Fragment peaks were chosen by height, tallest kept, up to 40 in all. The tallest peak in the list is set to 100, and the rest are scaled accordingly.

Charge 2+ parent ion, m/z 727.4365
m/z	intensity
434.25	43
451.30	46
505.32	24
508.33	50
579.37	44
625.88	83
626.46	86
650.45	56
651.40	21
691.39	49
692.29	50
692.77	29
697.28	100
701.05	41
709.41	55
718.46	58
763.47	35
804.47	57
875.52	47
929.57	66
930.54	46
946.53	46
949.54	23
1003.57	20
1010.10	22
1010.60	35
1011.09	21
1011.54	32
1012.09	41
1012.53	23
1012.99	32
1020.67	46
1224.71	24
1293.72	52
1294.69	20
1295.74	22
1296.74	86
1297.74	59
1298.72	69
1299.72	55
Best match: [TMTpro]-EAWLAAGK[TMTpro] 0.99
PTMs: a TMTpro tag on the N-terminus and a TMTpro tag on K8; Formula: C55[13C]14H110N12[15N]4O17; Precursor mass error: -0.1 ppm; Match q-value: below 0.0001; Protein's organism: Streptomyces formicae
Annotation: precursor-H2O++ = 718.46 | b(4) = 804.47 | y(4) = 650.45 | y(2) = 508.33 | b(3) = 691.39 | b(5) = 875.52 | b(6) = 946.53 | y(1) = 451.30 | y(7) = 1020.67 | y(3) = 579.37 | b(1) = 434.25 | y(5) = 763.47 | b(2) = 505.32 | y(6) = 949.54 | y(4) 13C = 651.40 | b(7) = 1003.57

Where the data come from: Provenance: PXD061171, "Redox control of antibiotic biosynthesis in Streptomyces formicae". Material from Streptomyces formicae was analysed. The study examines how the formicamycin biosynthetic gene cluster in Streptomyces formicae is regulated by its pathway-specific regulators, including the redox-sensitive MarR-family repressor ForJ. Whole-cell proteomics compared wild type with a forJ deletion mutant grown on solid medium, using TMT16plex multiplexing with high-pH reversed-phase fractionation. The sample: material: whole-cell biomass; medium: SFM agar; time: 5 days growth. Digest: trypsin. The mass spectrometer used was Orbitrap Eclipse, with CID as the fragmentation method. Fragment tolerance: 0.5 m/z.